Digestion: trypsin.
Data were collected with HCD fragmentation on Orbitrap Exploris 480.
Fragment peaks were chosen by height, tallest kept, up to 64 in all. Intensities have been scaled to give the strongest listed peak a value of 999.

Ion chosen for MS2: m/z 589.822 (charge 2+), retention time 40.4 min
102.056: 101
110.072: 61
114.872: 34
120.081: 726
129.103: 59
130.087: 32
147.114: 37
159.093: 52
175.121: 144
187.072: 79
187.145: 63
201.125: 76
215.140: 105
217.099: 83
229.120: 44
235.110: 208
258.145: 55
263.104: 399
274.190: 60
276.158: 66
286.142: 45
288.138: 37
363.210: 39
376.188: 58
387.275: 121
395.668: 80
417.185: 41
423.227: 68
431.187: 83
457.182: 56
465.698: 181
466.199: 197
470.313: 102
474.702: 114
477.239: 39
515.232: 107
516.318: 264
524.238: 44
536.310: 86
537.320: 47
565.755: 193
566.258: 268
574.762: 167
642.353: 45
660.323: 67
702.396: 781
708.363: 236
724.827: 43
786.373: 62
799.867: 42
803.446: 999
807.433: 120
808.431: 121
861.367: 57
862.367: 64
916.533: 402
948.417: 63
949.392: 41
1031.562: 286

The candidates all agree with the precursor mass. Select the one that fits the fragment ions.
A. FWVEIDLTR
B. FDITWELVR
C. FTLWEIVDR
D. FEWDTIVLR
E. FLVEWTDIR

Answer: B
Matched ions (b and y): 2 for A, 11 for B, 2 for C, 3 for D and 2 for E.

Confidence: 0.90
Fragment ions:
y6 803.45
y5 702.40
immonium F 120.08
y7 916.53
b2 263.10
y8 1031.56
y4 516.32
a2 235.11
y1 175.12
y3 387.28
internal-IT 215.14
immonium E 102.06
internal-DI-CO 201.13
internal-IT-CO 187.15
y2 274.19
b3 376.19
immonium W 159.09
internal-DI 229.12
b4 477.24
internal-TW 288.14